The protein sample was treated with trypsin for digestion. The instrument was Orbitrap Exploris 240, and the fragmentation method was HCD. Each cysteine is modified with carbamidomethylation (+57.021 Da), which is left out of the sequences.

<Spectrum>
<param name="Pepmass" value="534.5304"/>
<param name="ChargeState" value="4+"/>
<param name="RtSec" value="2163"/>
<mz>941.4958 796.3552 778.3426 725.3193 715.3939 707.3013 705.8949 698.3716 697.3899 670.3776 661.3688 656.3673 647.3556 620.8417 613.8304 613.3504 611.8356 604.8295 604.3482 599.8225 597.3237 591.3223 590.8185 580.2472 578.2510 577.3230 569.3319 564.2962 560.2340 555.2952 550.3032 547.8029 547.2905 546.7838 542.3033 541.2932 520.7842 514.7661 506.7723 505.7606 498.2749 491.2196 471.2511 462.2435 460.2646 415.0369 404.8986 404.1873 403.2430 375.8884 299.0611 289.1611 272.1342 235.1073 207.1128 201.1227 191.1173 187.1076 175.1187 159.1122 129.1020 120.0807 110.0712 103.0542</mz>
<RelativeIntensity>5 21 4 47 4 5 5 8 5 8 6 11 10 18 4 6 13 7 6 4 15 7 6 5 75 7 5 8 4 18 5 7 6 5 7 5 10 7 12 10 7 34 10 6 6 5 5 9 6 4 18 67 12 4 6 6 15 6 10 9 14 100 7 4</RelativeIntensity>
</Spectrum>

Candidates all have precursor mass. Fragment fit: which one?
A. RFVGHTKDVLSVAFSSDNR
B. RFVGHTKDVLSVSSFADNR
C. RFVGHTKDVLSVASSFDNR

It's A: RFVGHTKDVLSVAFSSDNR.

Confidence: 0.99
Fragment assignments: 120.08 -> imm F, 578.25 -> y5, 289.16 -> y2, 725.32 -> y6, 491.22 -> y4, 796.36 -> y7, 620.84 -> b11(2+), 597.32 -> b5, 611.84 -> b11-H2O(2+), 272.13 -> y2-NH3, 175.12 -> y1, 520.78 -> b9(2+), 471.25 -> b8(2+), 159.11 -> SV-CO internal, 404.19 -> y3, 670.38 -> b12(2+), 698.37 -> b6, 577.32 -> b10(2+), 110.07 -> imm H, 403.24 -> b3, 187.11 -> SV internal, 460.26 -> b4, 207.11 -> FS-CO internal, 462.24 -> b8-H2O(2+), 661.37 -> b12-H2O(2+), 201.12 -> LS internal, 705.89 -> b13(2+), 569.33 -> a5, 941.50 -> b8, 235.11 -> FS internal, 778.34 -> y7-H2O